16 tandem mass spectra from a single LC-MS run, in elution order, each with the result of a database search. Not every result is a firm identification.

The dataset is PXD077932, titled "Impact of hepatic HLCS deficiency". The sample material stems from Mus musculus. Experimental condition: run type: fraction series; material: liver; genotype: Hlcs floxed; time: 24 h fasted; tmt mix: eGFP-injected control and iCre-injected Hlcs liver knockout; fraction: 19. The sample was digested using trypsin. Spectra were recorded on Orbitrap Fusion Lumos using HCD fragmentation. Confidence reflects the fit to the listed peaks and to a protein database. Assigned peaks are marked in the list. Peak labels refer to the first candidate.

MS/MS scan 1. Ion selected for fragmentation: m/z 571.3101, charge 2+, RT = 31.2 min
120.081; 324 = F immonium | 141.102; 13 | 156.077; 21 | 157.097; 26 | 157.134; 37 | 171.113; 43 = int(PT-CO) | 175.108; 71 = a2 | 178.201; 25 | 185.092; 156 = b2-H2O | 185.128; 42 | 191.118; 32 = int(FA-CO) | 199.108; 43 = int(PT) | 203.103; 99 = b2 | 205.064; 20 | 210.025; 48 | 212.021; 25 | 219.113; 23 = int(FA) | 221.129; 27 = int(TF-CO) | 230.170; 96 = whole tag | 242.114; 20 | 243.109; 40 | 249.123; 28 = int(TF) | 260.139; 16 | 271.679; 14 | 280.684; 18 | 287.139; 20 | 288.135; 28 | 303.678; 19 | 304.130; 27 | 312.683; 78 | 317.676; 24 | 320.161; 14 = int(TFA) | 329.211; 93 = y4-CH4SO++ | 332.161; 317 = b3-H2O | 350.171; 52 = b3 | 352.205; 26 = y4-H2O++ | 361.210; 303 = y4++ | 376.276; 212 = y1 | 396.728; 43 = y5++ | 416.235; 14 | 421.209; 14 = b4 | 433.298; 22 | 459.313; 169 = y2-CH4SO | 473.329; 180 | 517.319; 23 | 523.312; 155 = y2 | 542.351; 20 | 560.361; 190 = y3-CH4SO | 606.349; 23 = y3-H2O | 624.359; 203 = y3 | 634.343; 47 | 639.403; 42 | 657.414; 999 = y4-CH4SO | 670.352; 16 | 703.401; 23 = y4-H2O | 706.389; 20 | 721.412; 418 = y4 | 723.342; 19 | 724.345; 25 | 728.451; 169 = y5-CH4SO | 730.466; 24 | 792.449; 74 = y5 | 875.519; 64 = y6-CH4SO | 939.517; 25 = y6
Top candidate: TTFAPTM(ox)K(tmt) [0.99]
Organism: Mus musculus

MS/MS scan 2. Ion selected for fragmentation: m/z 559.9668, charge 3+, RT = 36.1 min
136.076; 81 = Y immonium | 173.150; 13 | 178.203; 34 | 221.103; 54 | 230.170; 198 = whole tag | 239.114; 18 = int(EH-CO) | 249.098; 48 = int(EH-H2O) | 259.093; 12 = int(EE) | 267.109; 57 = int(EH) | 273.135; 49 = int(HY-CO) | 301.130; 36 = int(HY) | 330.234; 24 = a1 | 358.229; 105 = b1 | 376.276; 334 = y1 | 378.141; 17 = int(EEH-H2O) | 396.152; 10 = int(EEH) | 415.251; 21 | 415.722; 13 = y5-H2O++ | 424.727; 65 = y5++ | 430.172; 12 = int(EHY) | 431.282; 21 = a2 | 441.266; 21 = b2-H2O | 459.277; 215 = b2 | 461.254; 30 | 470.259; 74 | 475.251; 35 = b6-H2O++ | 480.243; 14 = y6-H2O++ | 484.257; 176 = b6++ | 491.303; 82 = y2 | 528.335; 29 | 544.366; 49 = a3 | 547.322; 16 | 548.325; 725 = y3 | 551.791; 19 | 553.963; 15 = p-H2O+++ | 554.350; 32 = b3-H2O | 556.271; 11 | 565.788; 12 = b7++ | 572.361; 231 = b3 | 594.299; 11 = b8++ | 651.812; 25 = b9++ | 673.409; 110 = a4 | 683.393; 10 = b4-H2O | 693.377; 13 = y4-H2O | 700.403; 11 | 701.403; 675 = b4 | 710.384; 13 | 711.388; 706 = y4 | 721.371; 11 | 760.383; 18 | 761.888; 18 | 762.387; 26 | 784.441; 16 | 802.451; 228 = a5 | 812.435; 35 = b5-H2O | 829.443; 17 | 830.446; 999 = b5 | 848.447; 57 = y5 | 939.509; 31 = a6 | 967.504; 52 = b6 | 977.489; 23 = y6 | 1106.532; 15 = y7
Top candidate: (tmt)-QTLEEHYGDK(tmt) [0.99]

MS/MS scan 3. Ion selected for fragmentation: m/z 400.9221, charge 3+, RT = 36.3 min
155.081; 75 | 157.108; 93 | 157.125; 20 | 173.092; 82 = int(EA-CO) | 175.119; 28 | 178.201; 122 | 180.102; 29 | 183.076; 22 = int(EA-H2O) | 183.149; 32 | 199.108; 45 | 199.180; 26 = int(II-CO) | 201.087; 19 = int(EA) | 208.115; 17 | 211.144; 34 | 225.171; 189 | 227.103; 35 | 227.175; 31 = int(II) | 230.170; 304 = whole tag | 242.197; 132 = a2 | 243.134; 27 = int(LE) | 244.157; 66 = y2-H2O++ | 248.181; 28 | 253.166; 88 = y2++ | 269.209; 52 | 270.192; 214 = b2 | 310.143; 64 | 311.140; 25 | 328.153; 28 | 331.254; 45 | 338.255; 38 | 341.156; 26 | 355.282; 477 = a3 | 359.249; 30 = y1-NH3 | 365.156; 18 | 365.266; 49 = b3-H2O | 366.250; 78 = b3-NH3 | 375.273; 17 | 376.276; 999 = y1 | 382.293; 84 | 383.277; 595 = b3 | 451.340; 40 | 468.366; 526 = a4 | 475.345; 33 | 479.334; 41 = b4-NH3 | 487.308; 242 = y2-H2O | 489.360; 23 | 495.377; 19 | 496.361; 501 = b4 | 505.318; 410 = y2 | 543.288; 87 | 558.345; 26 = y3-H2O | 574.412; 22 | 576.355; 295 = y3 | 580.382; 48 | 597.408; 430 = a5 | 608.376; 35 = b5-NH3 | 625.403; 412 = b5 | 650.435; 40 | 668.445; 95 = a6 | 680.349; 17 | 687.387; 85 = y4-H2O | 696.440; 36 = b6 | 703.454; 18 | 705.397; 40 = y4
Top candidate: RIILEAEK(tmt) [0.99]
Organism: Mus musculus

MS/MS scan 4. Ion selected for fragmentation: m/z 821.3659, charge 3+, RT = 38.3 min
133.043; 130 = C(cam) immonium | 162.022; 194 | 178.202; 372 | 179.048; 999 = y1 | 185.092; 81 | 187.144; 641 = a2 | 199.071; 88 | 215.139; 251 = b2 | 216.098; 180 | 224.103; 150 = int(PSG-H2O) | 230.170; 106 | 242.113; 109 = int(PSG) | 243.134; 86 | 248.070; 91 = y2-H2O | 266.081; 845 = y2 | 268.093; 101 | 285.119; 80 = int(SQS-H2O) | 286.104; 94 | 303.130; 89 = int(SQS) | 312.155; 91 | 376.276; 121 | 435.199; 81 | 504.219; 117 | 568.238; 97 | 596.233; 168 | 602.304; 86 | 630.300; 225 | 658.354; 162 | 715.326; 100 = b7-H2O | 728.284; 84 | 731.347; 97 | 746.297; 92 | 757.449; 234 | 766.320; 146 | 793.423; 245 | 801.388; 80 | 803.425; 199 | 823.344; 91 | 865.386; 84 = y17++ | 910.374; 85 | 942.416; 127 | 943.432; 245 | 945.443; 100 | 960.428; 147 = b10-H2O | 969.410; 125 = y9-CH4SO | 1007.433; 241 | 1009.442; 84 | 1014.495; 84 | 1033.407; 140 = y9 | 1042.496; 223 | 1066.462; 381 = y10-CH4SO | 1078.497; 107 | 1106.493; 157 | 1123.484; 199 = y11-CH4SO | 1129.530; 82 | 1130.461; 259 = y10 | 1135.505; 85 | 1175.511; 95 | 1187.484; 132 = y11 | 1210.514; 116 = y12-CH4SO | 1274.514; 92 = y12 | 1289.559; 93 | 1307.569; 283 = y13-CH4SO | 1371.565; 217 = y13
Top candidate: TLSQSSESGTLPSGPPGHTM(ox)EVSC(cam) [0.60] or TLSQSSESGTLPSGPP(ox)GHTMEVSC(cam) [0.25]
These differ only in where the modification sits.
Organism: Mus musculus

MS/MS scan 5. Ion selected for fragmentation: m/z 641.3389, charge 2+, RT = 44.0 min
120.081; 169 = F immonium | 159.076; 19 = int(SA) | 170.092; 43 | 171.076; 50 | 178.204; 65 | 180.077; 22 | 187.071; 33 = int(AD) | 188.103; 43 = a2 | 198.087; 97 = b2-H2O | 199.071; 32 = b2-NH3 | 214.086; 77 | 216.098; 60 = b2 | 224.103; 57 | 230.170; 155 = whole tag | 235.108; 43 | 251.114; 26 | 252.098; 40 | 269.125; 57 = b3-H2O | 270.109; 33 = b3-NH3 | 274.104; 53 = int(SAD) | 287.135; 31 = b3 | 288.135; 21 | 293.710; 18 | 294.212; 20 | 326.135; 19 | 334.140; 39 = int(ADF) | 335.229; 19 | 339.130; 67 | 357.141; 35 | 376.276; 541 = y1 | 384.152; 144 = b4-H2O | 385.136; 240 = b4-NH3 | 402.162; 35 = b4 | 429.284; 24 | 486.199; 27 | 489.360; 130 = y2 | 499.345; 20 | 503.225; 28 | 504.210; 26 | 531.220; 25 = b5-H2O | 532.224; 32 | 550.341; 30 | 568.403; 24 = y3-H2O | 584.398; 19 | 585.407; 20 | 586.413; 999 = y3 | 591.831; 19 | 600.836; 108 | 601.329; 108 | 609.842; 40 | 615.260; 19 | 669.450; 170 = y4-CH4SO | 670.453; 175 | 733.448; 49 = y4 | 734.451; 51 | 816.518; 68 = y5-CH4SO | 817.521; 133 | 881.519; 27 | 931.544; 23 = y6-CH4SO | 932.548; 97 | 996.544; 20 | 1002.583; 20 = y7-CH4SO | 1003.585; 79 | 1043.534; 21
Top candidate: QSADFM(ox)PLK(tmt) [0.99]
Organism: Mus musculus

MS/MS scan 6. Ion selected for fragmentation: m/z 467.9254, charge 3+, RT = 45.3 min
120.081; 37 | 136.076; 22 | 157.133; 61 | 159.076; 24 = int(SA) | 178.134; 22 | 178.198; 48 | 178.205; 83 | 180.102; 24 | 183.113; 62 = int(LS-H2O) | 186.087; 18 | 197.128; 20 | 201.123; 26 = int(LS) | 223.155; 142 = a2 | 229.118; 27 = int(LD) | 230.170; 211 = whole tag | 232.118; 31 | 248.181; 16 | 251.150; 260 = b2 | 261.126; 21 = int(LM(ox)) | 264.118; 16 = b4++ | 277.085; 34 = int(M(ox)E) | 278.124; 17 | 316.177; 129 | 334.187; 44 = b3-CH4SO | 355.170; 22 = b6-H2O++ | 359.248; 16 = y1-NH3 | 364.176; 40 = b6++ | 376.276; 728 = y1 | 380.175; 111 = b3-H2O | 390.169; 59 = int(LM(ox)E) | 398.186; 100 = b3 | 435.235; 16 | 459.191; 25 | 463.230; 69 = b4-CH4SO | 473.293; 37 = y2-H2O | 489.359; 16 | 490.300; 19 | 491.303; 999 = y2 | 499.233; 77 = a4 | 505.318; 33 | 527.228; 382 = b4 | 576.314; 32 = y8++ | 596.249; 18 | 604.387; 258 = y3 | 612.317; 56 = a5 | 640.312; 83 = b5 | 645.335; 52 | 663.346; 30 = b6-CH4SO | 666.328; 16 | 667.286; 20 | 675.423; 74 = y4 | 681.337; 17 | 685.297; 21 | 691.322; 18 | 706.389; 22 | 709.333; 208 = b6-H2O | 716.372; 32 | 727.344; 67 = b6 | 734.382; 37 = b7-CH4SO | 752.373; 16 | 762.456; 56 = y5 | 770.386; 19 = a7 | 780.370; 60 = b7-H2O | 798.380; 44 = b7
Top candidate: HLM(ox)ELSALDK(tmt) [0.99]
Organism: Mus musculus

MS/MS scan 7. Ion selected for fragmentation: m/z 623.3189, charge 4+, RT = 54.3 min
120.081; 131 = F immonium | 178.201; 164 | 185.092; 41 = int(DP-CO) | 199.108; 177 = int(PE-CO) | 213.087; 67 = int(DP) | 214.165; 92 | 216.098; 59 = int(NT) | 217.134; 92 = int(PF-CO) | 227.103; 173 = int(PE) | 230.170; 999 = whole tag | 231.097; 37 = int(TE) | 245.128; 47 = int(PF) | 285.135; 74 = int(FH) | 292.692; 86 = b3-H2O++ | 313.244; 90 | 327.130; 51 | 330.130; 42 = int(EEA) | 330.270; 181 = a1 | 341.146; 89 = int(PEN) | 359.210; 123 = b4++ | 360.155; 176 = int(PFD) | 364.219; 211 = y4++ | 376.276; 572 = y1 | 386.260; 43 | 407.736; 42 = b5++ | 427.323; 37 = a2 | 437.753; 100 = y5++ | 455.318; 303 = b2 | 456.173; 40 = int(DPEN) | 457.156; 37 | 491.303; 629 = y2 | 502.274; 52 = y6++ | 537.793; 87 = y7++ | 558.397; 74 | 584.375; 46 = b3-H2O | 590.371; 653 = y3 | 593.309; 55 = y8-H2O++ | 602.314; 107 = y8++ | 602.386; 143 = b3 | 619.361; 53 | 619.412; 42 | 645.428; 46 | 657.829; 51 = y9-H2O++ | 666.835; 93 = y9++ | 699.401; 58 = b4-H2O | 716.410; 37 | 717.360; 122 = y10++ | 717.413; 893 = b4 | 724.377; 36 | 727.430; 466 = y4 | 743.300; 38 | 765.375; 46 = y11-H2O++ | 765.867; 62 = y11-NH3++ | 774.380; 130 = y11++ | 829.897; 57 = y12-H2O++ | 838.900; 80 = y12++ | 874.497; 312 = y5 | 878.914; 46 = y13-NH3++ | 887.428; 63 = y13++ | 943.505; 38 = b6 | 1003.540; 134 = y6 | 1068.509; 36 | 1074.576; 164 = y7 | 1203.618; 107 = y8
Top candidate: K(tmt)PFDPENTEEAEFHVDK(tmt) [0.99]
Organism: Mus musculus

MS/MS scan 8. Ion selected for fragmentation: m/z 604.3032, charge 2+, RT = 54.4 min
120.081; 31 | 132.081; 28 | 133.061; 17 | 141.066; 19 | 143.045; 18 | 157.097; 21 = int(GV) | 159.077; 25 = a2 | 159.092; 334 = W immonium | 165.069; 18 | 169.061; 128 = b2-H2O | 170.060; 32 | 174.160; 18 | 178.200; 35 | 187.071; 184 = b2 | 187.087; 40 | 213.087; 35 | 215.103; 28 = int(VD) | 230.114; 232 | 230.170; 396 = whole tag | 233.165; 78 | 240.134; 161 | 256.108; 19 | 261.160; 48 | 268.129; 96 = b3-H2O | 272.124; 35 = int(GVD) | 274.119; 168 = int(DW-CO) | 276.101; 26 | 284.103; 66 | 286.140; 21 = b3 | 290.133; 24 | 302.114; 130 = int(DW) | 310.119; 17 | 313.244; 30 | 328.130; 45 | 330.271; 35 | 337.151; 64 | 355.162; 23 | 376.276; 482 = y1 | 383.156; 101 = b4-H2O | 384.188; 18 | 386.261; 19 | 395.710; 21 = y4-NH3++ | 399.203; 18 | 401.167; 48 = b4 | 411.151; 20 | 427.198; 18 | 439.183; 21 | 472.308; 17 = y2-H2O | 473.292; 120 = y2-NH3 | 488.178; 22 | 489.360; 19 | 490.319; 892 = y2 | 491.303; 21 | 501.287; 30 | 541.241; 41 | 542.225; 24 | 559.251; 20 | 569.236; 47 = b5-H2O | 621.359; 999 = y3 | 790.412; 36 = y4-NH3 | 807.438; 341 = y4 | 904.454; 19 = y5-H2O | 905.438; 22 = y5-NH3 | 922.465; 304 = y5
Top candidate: EGVDWMNK(tmt) [0.99]
Organism: Mus musculus

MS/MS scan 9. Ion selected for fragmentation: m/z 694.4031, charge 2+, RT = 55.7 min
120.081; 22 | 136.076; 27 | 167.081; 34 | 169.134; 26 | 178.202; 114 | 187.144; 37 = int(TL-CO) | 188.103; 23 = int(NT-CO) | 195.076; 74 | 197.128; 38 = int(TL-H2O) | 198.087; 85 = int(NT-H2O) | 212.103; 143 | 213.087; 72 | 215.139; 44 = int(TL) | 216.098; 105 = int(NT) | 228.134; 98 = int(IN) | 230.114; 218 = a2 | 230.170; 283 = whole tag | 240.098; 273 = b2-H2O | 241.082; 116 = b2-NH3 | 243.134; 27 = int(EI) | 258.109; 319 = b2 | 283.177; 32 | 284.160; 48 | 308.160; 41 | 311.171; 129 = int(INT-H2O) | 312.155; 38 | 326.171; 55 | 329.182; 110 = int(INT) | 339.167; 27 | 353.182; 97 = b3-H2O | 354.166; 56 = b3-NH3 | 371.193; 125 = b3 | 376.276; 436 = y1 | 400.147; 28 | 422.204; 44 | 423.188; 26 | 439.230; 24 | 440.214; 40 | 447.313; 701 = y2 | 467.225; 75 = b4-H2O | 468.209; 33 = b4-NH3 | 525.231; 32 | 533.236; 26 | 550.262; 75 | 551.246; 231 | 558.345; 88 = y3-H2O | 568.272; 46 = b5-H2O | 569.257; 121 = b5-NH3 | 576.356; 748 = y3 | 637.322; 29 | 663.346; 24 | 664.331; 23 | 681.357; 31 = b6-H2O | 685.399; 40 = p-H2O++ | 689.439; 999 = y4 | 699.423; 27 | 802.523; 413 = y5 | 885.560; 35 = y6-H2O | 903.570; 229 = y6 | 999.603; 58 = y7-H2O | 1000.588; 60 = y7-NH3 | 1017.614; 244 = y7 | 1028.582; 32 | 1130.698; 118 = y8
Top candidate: QEINTLLEAK(tmt) [0.99]
Organism: Mus musculus

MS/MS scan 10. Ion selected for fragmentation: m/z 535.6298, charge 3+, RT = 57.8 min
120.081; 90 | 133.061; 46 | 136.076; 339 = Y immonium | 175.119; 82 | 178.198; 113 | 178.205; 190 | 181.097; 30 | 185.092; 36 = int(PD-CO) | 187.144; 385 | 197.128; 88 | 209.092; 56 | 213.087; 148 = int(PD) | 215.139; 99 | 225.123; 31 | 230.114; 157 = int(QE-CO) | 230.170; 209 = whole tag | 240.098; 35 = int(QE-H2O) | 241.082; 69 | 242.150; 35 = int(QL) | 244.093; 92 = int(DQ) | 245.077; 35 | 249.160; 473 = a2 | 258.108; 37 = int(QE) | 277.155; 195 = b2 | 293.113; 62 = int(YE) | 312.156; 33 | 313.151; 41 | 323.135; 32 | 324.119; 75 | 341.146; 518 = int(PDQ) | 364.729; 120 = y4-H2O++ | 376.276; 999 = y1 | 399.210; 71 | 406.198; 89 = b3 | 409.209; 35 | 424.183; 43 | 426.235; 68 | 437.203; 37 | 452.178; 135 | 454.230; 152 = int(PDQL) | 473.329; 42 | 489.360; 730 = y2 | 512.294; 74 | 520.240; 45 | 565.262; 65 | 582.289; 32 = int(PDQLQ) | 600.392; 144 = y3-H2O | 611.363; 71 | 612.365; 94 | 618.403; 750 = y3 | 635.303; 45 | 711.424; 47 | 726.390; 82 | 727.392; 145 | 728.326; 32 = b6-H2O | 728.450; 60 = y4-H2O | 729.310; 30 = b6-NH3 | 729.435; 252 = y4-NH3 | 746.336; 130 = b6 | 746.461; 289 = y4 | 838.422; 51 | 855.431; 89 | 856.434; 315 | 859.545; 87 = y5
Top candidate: LYEPDQLQELK(tmt) [0.99]

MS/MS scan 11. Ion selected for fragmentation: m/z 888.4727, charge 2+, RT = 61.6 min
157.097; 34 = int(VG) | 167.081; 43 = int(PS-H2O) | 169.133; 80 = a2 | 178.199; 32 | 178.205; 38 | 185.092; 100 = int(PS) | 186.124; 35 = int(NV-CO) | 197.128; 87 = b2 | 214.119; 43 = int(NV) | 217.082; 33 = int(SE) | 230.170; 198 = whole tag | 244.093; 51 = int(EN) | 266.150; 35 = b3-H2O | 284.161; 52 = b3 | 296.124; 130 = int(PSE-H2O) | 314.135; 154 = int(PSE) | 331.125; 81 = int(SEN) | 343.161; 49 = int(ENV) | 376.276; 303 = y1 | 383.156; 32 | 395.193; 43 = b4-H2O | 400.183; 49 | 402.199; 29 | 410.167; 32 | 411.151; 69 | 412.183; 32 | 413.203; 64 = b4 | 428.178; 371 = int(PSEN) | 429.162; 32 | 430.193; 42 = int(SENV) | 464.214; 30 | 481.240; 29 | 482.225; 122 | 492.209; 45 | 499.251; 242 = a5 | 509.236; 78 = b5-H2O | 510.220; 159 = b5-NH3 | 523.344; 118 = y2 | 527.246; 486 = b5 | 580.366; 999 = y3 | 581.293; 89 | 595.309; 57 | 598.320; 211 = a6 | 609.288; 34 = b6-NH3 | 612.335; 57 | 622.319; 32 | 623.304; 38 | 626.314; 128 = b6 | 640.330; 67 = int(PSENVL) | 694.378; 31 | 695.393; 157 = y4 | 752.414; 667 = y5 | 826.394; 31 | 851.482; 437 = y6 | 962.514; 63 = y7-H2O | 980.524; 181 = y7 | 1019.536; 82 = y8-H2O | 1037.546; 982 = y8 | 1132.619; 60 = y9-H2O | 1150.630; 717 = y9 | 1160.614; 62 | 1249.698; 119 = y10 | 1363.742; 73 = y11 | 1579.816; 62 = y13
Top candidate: VPSENVLGEVGDGFK(tmt) [0.99]
Organism: Mus musculus

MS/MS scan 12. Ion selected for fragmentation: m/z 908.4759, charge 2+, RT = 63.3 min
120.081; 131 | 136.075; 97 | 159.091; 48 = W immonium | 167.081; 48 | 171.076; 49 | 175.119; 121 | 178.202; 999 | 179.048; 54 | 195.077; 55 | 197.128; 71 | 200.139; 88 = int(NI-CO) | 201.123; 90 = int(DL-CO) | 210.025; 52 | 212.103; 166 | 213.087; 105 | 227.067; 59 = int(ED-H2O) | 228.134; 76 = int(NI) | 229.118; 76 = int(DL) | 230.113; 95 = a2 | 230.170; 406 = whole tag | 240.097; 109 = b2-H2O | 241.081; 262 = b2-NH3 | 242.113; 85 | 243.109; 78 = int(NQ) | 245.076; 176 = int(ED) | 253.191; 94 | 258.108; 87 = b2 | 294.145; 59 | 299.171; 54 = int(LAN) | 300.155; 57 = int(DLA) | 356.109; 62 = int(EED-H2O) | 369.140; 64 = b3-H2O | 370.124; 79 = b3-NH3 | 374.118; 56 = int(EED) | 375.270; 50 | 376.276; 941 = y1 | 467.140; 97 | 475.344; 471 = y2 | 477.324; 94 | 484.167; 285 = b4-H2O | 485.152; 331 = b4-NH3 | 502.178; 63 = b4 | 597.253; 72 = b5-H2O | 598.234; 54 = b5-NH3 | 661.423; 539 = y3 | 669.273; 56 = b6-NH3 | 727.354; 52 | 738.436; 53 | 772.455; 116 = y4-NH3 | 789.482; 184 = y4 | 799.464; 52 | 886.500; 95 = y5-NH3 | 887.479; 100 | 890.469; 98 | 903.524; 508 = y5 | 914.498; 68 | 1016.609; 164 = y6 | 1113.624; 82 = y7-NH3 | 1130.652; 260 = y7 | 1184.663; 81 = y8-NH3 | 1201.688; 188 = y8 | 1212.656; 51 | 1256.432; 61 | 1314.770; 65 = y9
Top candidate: QEEDLANINQWVK(tmt) [0.99]
Organism: Mus musculus

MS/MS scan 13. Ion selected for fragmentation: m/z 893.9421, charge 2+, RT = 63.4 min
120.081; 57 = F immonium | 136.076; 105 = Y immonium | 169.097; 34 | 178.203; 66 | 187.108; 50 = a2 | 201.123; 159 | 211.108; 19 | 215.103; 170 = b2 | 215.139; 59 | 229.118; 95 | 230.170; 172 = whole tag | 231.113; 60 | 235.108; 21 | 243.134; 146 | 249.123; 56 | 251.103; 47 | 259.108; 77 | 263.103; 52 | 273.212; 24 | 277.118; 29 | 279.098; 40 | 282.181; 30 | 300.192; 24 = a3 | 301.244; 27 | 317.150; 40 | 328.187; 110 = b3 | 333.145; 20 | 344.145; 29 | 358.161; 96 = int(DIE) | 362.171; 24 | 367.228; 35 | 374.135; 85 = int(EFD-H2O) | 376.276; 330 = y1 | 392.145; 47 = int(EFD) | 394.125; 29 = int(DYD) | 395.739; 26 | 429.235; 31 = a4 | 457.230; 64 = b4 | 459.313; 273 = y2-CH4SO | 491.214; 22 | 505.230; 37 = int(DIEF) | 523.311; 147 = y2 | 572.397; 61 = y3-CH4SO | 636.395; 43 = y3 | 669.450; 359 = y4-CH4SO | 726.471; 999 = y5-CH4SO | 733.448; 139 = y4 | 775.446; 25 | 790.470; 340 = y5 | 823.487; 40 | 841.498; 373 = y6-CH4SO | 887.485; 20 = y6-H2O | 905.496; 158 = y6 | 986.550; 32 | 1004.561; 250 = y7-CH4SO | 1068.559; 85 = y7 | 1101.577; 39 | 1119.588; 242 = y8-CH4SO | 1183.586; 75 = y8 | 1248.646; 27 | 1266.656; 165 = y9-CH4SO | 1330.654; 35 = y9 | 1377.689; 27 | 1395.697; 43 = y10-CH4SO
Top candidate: VDIEFDYDGPLM(ox)K(tmt) [0.99]
Organism: Mus musculus

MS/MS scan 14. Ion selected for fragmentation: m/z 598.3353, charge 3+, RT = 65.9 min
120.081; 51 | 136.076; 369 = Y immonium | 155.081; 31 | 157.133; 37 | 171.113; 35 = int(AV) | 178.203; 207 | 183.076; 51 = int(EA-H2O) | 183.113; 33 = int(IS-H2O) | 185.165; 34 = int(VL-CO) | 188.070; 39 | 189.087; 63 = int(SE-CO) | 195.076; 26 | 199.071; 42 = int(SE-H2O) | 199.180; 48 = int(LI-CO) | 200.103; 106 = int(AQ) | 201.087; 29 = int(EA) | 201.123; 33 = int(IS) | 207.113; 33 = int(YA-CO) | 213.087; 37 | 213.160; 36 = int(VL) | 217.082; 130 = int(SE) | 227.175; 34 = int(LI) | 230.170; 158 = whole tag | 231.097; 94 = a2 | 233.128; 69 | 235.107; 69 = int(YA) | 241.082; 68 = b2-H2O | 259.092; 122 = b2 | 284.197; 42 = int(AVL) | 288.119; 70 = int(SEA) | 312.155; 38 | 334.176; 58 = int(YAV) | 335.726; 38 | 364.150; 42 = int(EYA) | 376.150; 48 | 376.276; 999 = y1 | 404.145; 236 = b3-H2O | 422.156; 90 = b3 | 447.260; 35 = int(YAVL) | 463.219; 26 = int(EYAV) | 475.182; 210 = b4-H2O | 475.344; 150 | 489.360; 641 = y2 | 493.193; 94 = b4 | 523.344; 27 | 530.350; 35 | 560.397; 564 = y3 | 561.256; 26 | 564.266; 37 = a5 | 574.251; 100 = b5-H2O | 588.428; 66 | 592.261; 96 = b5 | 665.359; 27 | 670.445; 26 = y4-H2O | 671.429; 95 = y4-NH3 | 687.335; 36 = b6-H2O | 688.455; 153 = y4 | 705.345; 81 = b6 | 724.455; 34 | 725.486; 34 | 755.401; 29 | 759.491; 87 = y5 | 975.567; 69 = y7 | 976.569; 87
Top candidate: EEYAVLISEAQAIK(tmt) [0.99]
Organism: Mus musculus

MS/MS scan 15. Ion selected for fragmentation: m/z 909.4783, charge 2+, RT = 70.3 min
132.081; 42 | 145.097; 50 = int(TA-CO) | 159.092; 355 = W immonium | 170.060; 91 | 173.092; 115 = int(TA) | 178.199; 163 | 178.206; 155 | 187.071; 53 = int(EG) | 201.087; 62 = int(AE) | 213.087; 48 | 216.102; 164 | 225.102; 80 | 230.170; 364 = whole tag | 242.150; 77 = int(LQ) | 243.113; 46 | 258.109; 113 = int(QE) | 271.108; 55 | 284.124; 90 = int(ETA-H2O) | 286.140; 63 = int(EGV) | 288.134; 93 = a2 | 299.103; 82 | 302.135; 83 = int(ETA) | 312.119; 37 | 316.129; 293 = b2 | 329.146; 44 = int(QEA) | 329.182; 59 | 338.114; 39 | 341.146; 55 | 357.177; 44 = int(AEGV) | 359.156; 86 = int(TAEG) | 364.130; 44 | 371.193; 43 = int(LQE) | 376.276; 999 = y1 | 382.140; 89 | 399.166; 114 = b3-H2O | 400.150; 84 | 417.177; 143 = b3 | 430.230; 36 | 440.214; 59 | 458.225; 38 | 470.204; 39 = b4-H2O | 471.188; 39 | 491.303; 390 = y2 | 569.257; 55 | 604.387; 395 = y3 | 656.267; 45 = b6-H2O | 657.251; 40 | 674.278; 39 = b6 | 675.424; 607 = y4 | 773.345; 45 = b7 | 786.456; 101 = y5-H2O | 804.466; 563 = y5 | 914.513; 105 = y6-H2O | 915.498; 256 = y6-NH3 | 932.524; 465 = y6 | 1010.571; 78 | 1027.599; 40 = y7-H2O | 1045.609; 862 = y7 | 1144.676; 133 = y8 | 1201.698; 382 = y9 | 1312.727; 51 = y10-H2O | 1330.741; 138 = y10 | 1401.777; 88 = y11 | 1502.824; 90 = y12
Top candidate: WETAEGVLQEALDK(tmt) [0.99]
Organism: Mus musculus

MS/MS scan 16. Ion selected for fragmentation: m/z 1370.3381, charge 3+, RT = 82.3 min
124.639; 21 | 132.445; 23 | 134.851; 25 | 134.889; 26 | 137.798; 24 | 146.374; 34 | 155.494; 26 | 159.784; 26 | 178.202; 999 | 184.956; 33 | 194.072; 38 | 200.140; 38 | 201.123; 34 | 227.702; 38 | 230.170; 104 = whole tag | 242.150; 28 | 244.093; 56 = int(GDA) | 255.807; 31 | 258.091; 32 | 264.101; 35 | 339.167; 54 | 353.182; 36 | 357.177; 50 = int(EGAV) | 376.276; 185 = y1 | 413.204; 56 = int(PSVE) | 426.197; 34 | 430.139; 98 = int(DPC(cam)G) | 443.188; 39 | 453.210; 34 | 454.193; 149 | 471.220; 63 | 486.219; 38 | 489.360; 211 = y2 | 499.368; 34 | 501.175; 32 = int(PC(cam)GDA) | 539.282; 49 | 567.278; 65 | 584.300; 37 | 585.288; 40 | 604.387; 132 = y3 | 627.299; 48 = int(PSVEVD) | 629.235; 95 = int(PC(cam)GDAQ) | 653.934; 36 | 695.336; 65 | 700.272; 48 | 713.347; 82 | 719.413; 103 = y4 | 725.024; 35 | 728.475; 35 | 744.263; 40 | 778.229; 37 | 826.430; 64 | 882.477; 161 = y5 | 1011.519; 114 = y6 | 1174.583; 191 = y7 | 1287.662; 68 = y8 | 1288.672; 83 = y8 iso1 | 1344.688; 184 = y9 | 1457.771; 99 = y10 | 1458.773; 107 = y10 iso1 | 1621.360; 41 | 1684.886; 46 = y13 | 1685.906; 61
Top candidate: (tmt)-QDLELPSVEVDPC(cam)GDAQAAAEGAVLGLYEYDDLK(tmt) [0.90]
Organism: Mus musculus